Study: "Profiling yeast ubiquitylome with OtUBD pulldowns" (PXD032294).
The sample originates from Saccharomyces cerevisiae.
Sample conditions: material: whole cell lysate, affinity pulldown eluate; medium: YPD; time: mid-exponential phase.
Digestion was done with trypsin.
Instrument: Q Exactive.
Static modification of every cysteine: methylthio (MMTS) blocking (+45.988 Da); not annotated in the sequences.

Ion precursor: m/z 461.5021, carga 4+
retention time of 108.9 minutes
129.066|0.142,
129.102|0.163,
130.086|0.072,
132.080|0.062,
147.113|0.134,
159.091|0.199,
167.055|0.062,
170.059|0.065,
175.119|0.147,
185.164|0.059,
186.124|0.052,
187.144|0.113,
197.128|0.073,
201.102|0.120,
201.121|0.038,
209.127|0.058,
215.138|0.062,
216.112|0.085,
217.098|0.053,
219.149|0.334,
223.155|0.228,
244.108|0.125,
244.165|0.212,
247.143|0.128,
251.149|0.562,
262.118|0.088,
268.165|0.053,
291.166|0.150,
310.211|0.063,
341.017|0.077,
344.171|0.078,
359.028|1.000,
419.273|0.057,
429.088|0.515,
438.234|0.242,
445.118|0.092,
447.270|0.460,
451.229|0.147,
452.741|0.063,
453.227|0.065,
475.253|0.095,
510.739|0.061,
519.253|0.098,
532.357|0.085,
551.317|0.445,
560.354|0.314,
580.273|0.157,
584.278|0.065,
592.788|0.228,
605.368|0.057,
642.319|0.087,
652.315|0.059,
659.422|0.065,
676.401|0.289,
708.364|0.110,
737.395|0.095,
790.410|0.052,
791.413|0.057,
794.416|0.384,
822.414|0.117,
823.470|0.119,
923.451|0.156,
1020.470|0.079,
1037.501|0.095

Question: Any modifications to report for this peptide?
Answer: None.

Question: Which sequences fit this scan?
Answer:
- HLPVLVFNTNKEFER [confident, 99%]

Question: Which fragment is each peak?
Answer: 251.15 is b_2, 447.27 is b_4, 560.35 is b_5, 592.79 is y_9++, 223.16 is a_2, 580.27 is y_4, 923.45 is y_7, 175.12 is y_1, 451.23 is y_3, 822.41 is y_6, 708.36 is y_5, 519.25 is y_8++, 1037.50 is y_8, 642.32 is y_10++, 532.36 is a_5, 1020.47 is y_8-NH3, 659.42 is b_6, 453.23 is y_7-H2O++, 584.28 is y_9-NH3++, 310.21 is internal-LPV, 510.74 is y_8-NH3++, 419.27 is a_4

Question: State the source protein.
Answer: Vacuolar transporter chaperone complex subunit 4 (VTC4, P47075), residues 218 to 232.

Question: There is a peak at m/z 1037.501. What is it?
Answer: m/z 1037.501: y_8, the last 8 residues (NTNKEFER), charge 1+.